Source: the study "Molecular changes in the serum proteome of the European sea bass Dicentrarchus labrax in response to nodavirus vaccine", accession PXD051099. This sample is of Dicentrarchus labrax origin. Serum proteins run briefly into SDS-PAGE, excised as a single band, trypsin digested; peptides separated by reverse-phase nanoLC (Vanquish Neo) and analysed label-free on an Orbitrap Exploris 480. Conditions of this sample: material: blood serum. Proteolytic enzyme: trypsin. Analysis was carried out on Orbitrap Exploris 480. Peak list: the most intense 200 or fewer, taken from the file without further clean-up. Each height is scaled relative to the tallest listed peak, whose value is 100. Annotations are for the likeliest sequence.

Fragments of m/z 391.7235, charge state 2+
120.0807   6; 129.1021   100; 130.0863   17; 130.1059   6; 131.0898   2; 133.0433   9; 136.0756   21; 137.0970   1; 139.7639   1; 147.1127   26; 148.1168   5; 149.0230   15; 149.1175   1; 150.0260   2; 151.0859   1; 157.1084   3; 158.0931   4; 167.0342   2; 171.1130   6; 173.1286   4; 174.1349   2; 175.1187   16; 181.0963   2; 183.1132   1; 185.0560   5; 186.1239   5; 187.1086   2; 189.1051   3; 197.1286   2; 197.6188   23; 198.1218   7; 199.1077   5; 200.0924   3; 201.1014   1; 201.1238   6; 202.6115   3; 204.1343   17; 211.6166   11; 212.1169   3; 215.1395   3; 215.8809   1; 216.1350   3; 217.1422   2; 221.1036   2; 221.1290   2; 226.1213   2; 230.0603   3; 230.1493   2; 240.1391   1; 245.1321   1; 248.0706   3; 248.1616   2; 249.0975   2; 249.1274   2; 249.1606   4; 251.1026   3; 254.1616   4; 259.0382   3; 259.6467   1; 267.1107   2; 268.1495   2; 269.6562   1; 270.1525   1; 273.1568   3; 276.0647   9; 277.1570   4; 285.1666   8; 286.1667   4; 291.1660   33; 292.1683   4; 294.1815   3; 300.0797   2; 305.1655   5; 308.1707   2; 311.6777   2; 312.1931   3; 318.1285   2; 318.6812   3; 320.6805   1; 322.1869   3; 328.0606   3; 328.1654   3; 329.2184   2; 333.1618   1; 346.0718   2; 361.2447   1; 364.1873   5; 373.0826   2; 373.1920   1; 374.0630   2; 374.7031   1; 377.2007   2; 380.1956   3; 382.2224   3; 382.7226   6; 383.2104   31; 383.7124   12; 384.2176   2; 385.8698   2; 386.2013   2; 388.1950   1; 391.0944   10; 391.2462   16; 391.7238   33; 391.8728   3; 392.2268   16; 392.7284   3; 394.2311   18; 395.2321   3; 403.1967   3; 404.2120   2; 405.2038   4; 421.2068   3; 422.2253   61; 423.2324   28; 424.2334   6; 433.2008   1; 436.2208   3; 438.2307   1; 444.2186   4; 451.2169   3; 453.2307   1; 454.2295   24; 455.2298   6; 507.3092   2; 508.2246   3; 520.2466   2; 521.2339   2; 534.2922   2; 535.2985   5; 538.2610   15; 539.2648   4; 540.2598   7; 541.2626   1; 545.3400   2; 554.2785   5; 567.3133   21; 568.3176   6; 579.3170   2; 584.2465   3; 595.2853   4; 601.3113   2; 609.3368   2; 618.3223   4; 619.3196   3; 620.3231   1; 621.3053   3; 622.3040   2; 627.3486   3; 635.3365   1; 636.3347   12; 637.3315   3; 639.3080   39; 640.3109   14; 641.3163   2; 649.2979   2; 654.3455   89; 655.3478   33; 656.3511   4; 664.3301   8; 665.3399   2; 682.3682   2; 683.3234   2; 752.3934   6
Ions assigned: y1 (147.11) | y2 (204.13) | y3 (291.17) | y4 (454.23) | y5 (567.31) | y6 (654.35) | b2 (216.14) | b3 (329.22) | b5 (579.32) | b6 (636.33) | y1-H2O (129.10) | y1-NH3 (130.09) | y2-H2O (186.12) | y2-NH3 (187.11) | y3-H2O (273.16) | y4-H2O (436.22) | b2-NH3 (199.11) | b3-NH3 (312.19) | b6-H2O (618.32) | p-H2O++ (382.72) | p-NH3++ (383.21) | p++ (391.72) | SLY internal (364.19) | LYSG internal (421.21) | SLYS internal (451.22) | Y immonium (136.08) | y1-H2O isotope (130.11) | y1-NH3 isotope (131.09) | y1 isotope (148.12) | y3 isotope (292.17) | p-NH3++ isotope (383.71) | p-NH3++ 2nd isotope (384.22) | p++ isotope (392.23) | p++ 2nd isotope (392.73) | y4 isotope (455.23) | y5 isotope (568.32) | y6 isotope (655.35) | y6 2nd isotope (656.35)
Candidates: {"KSLYSGK": 0.99}
Mods: none | Monoisotopic mass: 781.4334 Da | Explained intensity: 49% | Cleavage: one end was not made by the enzyme